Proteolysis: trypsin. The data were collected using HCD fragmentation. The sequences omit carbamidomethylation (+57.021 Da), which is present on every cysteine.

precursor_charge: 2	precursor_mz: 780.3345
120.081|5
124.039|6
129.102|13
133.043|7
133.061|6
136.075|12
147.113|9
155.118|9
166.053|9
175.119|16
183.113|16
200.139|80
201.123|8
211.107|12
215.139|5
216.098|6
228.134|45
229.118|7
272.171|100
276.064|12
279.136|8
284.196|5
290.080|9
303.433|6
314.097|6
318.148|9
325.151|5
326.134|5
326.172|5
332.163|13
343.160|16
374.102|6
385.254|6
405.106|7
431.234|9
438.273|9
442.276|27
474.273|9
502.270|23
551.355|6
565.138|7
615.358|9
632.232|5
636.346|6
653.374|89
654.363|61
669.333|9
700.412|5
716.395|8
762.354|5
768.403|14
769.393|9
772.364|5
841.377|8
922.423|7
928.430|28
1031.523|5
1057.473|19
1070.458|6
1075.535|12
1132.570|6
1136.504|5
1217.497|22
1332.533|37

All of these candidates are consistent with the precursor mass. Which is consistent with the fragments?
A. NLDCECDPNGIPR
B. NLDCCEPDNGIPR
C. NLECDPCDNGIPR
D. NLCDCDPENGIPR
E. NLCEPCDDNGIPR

A. Matched b and y fragment ions: 13 for A, 10 for B, 8 for C, 7 for D and 6 for E.

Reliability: secure
Annotation: [(272.17, "y2"), (653.37, "y6"), (200.14, "a2"), (228.13, "b2"), (1332.53, "y11"), (928.43, "y8"), (442.28, "y4"), (1217.50, "y10"), (1057.47, "y9"), (343.16, "b3"), (175.12, "y1"), (768.40, "y7"), (276.06, "int. DC"), (211.11, "b2-17"), (290.08, "int. CE"), (201.12, "int. LD-28"), (405.11, "int. DCE"), (565.14, "int. DCEC"), (133.04, "immonium C(cam)"), (229.12, "int. LD"), (385.25, "y3"), (636.35, "y6-17"), (326.13, "b3-17"), (325.15, "b3-18"), (632.23, "b5")]